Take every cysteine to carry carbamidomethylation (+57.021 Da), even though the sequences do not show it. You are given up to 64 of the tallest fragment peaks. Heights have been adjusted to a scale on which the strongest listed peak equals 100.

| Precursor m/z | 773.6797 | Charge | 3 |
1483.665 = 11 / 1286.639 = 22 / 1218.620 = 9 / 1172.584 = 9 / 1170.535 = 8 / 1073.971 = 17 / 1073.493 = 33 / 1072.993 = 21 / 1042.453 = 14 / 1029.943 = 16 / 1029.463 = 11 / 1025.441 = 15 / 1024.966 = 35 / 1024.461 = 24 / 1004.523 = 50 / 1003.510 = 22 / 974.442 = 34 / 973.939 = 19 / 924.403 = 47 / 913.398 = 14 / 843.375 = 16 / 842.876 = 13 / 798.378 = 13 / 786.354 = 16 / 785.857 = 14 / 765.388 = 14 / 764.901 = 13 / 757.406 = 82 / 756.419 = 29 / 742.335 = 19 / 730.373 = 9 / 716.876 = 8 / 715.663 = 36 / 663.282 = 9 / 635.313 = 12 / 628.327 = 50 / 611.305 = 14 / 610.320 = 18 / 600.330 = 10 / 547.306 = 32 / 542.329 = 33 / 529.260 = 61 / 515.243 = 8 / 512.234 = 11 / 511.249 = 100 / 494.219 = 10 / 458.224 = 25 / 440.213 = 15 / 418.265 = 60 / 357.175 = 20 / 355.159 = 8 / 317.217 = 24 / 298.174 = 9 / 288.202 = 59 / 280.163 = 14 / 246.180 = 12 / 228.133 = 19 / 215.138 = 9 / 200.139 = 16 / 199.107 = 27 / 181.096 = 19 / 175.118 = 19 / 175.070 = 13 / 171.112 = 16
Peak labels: 175.118 is y1 +R, 288.202 is y2 +L, 798.378 is y6, 913.398 is y7 +D, 1042.453 is y8 +E, 1170.535 is y9 +K, 1483.665 is y12 +PTD, 742.335 is y12(2+), 785.857 is y13(2+) +S, 924.403 is y15(2+) +YN, 973.939 is y16(2+) +V, 1024.461 is y17(2+) +T, 1072.993 is y18(2+) +P, 715.663 is y18(3+), 175.070 is b2 +SS, 842.876 is b15(2+), 355.159 is b4-H2O, 280.163 is internal PTV-H2O, 298.174 is internal PTV, 786.354 is y13(2+) 13C, 843.375 is b15(2+) 13C, 974.442 is y16(2+) 13C, 1024.966 is y17(2+) 13C, 1073.493 is y18(2+) 13C
Candidates, best first:
1. SSPTVYNSPTDKEDYMTDLR (prob. 99%)
PTMs: none; Elemental formula: C98H151N25O38S; Intensity explained: 35%

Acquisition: Sample organism: Cricetulus griseus. Experimental condition: strain: CHO-K1 (monoclonal antibody producing); material: cells; medium: SFM-II; treatment: temperature shift to 31 °C. Enzyme used for proteolysis: trypsin. These are HCD spectra acquired on Orbitrap Eclipse.